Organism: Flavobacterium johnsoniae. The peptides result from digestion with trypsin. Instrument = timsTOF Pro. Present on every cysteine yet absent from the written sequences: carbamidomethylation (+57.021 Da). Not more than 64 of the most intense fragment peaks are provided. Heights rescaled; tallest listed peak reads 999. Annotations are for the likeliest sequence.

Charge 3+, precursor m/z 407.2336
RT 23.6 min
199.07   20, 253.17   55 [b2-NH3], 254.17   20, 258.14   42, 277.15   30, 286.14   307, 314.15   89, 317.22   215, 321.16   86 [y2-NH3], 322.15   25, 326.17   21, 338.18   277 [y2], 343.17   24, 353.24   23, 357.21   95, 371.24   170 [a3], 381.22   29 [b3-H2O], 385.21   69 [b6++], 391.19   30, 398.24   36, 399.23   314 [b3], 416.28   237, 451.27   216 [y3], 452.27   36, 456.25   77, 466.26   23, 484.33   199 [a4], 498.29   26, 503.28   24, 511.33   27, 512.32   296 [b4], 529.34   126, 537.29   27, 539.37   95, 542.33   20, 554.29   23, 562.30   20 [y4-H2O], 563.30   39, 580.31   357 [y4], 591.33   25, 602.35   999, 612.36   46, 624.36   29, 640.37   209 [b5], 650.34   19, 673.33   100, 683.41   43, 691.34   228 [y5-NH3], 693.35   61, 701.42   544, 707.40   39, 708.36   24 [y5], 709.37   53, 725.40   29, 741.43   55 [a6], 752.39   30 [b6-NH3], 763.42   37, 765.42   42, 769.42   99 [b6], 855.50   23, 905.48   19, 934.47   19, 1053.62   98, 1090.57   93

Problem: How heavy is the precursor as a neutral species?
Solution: It comes to 1218.679 Da, via (m/z − 1.00728) × 3.

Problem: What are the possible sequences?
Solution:
  IREIQEIYR, probability 99%